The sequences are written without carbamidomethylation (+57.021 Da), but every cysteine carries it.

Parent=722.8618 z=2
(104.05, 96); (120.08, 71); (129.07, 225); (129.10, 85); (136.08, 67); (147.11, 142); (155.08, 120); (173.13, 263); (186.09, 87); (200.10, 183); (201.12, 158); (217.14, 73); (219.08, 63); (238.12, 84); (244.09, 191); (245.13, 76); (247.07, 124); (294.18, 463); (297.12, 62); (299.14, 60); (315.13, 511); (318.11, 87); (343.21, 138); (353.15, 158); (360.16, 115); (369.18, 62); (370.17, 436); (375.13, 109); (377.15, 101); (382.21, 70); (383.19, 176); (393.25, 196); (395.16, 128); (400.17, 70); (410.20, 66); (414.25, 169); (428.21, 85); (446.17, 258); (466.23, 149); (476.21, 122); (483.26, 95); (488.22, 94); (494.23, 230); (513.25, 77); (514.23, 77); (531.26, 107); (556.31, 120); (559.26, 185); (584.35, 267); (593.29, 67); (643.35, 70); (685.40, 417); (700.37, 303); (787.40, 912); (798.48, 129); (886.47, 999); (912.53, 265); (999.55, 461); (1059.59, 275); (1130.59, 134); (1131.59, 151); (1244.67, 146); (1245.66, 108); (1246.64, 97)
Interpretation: AGADMLVSGSYVFK
Confidence: 0.99
PTMs: none
Formula: C65H101N15O20S
Precursor mass error: +1.6 ppm
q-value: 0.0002
Source protein: Ribulose-phosphate 3-epimerase (rpe, A0A2D3L4B5)
Protein positions: 189-202
Precursor neutral mass: 1443.709 Da
Order not fixed by the main ion series: A1-G2
Annotation:
147.11: y1
294.18: y2
393.25: y3
556.31: y4
643.35: y5
700.37: y6
787.40: y7
886.47: y8
999.55: y9
1130.59: y10
129.07: b2
200.10: b3
315.13: b4
446.17: b5
559.26: b6
129.10: y1-H2O
297.12: b4-H2O
531.26: a6
217.14: int. ML-CO
219.08: int. DM-CO
244.09: int. GAD
245.13: int. ML
247.07: int. DM
318.11: int. ADM
360.16: int. DML
375.13: int. GADM
395.16: int. SGSY
410.20: int. YVF
104.05: imm. M
120.08: imm. F
136.08: imm. Y
1131.59: y10 isotope
Looks chimeric with: SIGQFNLTGIAPAR, 2+, precursor 722.90. Ions: b2 201.12, y3 343.21, y4 414.25, y6 584.35, y7 685.40, y8 798.48, y9 912.53, y10 1059.59, y12 1244.67

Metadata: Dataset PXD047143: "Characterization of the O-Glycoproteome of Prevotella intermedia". The sample under study is from Prevotella intermedia ATCC 25611 = DSM 20706. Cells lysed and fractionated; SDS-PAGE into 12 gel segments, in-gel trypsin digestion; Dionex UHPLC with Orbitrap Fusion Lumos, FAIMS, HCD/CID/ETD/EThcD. The sample: strain: ATCC 25611. Enzyme used for proteolysis: trypsin. Acquisition details: instrument Orbitrap Fusion Lumos, fragmentation HCD.